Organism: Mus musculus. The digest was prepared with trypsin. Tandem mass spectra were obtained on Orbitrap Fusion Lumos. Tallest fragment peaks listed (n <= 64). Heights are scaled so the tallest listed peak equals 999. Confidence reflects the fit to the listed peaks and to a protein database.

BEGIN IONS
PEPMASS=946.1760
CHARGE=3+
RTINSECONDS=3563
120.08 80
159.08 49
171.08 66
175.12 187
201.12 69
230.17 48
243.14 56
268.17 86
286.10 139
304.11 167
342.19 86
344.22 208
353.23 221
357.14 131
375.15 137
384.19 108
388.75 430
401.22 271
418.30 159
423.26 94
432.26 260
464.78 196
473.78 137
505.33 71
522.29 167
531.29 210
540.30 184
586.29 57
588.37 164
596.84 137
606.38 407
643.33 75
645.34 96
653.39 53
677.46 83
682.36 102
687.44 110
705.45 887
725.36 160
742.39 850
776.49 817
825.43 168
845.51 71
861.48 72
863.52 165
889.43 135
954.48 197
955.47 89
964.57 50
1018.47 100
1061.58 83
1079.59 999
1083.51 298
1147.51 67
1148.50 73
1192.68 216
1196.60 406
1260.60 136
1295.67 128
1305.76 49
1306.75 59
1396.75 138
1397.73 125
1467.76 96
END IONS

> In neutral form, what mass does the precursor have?
2835.506 Da. Working: subtract the proton mass 1.00728 from the m/z, then multiply by 3.

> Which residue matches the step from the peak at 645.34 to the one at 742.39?
A gap of 97.05 fits proline (P), residue mass 97.05.

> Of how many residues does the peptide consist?
Its length is 23 residues.

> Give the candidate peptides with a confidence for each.
[TMTpro]-LSTVASTDILATVLEEM[Oxidation]PPFPER
Match confidence: 99%

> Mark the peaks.
* 120.08 = imm. F
* 159.08 = internal AS
* 175.12 = y1
* 201.12 = internal TV
* 243.14 = internal LE
* 286.10 = internal STD-H2O
* 304.11 = internal STD
* 375.15 = internal ASTD
* 384.19 = y3-NH3
* 401.22 = y3
* 418.30 = b1
* 505.33 = b2
* 588.37 = b3-H2O
* 606.38 = b3
* 645.34 = y5
* 677.46 = a4
* 687.44 = b4-H2O
* 705.45 = b4
* 725.36 = y6-NH3
* 742.39 = y6
* 776.49 = b5
* 825.43 = y7-CH4SO
* 845.51 = b6-H2O
* 863.52 = b6
* 889.43 = y7
* 954.48 = y8-CH4SO
* 964.57 = b7
* 1018.47 = y8
* 1061.58 = b8-H2O
* 1079.59 = b8
* 1083.51 = y9-CH4SO
* 1147.51 = y9
* 1192.68 = b9
* 1196.60 = y10-CH4SO
* 1260.60 = y10
* 1295.67 = y11-CH4SO
* 1305.76 = b10
* 1467.76 = y13-CH4SO

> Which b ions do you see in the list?
b1, b2, b3, b4, b5, b6, b7, b8, b9 and b10.

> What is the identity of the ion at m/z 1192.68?
mz=1192.68; ion=b9; description=the first 9 residues (LSTVASTDI), charge 1+